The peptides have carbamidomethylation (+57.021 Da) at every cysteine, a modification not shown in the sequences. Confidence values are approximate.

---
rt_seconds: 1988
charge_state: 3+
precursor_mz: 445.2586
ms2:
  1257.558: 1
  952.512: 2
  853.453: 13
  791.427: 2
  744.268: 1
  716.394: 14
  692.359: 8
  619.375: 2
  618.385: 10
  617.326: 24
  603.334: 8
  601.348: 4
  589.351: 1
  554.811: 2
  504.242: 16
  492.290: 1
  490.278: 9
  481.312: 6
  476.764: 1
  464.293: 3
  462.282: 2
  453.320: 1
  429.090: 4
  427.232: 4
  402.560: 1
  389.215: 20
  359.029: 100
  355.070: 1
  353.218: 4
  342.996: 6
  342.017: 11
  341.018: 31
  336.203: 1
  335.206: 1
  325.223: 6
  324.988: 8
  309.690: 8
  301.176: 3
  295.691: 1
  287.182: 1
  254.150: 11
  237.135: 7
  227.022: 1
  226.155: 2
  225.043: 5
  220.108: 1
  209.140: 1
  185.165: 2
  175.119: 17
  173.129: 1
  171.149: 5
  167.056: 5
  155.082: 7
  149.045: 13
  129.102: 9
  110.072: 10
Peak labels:
175.119	y1 +R
389.215	y3 +VD
504.242	y4 +D
617.326	y5 +I
716.394	y6 +V
853.453	y7 +H
427.232	y7++
476.764	y8++ +V
554.811	y10++ +GV
603.334	y11++ +P
402.560	y11+++
226.155	b2 +KP
481.312	b5 +GVV
309.690	b6++ +H
601.348	b6-NH3
301.176	b6-NH3++
453.320	a5
254.150	internal-PGV
336.203	internal-VVH
353.218	internal-PGVV
490.278	internal-PGVVH
589.351	internal-PGVVHV
110.072	Imm-H
Putative peptide: KPGVVHVIDVDR (99%)
Modifications: none
Elemental formula: C59H100N18O17
Theoretical neutral mass: 1332.7514 Da
Precursor mass error: +1.9 ppm
Matched intensity: 41%
Cleavages seen: 9 of 11
Precursor neutral mass: 1332.754 Da
Residues the ladder does not order: G3-V4, V10-D11

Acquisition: Source species: Homo sapiens. Note that fragmentation was by HCD.